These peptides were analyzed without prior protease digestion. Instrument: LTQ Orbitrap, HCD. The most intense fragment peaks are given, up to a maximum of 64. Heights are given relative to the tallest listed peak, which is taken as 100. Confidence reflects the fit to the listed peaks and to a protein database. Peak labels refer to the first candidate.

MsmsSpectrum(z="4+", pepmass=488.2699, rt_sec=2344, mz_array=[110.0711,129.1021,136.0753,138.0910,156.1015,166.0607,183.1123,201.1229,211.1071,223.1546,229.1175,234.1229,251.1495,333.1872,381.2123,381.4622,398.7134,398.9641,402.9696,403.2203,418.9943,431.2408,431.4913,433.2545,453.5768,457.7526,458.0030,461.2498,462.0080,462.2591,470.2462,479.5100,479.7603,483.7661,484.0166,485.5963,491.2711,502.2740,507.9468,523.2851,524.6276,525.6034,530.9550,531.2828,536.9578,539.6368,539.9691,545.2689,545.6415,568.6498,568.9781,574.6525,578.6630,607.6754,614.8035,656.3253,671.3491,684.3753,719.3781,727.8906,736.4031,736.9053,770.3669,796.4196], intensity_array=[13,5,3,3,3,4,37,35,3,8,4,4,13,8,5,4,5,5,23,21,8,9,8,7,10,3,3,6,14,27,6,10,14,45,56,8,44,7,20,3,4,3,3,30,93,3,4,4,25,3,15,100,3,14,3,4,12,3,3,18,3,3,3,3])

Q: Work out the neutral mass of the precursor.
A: A neutral mass of 1949.050 Da follows from (m/z − 1.00728) × 4.

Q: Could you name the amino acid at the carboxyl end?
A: That is serine (S).

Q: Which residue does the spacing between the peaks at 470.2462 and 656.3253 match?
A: That is a gap of 186.0791, so it matches tryptophan (W) (residue mass 186.0793).

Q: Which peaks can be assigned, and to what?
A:
- y3, 333.1872
- y4, 470.2462
- y5, 656.3253
- y6, 770.3669
- y8^2, 545.2689
- y10^3, 453.5768
- y11^2, 736.4031
- y11^3, 491.2711
- y12^3, 536.9578
- y12^4, 402.9696
- y13^3, 574.6525
- y13^4, 431.2408
- y14^3, 607.6754
- b2, 229.1175
- y9-NH3^2, 614.8035
- y10-NH3^2, 671.3491
- y11-NH3^2, 727.8906
- y12-NH3^2, 796.4196
- b2-H2O, 211.1071
- b4-H2O, 461.2498
- a2, 201.1229
- p-H2O^4, 483.7661
- p-NH3^4, 484.0166
- LH-CO internal, 223.1546
- LH internal, 251.1495
- LRY internal, 433.2545
- immonium H, 110.0711
- immonium Y, 136.0753
- y12^4 iso1, 403.2203
- y13^4 iso1, 431.4913
- y11^2 iso1, 736.9053

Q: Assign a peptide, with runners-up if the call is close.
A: EVLHLLRYRNWHARS
Chance of being right: 99%
Runners-up: none in contention